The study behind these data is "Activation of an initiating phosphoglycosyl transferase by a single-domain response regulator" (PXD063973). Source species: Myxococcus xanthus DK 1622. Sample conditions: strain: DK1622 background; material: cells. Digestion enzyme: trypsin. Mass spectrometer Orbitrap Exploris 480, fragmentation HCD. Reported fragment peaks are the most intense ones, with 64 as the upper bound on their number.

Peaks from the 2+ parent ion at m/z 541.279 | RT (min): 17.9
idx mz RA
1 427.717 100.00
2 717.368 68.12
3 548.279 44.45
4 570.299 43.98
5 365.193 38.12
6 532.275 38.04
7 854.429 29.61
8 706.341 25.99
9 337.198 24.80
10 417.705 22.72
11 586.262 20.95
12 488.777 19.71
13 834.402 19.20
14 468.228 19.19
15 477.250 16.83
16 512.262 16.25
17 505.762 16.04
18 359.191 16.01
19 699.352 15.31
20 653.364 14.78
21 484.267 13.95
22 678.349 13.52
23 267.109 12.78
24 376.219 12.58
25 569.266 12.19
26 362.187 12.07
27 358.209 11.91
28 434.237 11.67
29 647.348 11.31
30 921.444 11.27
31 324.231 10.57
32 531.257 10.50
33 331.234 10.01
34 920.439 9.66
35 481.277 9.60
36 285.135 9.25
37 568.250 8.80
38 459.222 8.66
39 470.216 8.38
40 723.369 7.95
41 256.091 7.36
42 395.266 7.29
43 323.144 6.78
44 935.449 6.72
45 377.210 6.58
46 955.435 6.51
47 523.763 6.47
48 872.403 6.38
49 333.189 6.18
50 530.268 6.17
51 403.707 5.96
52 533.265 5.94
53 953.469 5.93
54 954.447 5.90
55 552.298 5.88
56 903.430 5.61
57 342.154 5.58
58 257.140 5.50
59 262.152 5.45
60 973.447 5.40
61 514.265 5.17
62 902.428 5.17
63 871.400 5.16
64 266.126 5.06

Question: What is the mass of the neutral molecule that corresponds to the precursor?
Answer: Mass (neutral) 1080.543 Da, computed as (m/z − 1.00728) × 2.

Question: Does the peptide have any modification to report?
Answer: No, nothing to report.

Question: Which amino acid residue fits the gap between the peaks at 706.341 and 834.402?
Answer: Gap 128.061: glutamine (Q), residue mass 128.059.

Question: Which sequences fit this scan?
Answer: AGVHFGHQTK (99%)

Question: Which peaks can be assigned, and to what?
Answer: y7²⁺ 427.717, y6 717.368, y5 570.299, b4 365.193, precursor-H2O²⁺ 532.275, y7 854.429, b7 706.341, a4 337.198, b8²⁺ 417.705, b8 834.402, b9²⁺ 468.228, y8²⁺ 477.250, b5 512.262, y9²⁺ 505.762, y6²⁺ 359.191, y6-H2O 699.352, a5 484.267, a7 678.349, y3 376.219, y3-H2O 358.209, int. HF 285.135, b9-H2O²⁺ 459.222, int. FGHQ 470.216, int. GHQ 323.144, b9 935.449, int. HFG 342.154, int. HF-CO 257.140, int. HQ 266.126

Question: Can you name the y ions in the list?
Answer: y3, y5, y6, y7, y8 and y9.

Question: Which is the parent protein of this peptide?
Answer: Small ribosomal subunit protein uS2 (rpsB, Q1D1H9), residues 15 to 24.

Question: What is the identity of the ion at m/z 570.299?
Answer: m/z 570.299 is y5: the last 5 residues (GHQTK), charge 1+.